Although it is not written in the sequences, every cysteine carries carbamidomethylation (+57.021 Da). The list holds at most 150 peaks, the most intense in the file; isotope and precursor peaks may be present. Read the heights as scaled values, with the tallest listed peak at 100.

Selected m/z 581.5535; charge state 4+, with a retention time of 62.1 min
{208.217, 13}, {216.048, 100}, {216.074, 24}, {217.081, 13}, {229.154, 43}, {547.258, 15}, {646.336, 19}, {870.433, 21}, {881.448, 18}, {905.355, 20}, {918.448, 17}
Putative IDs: {"RFNEVKVNAPSAEDTYEILK": 0.60}
Annotated peaks:
547.258,b4
646.336,b5
881.448,y7

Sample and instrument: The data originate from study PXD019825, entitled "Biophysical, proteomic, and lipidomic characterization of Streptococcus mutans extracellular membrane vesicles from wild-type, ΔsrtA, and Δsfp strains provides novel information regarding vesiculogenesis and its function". The specimen is from Streptococcus mutans serotype C. Experimental condition: material: cytoplasmic membrane; medium: Terleckyj defined medium; genotype: sfp deletion. The digest was prepared with trypsin. Instrument = Q Exactive HF.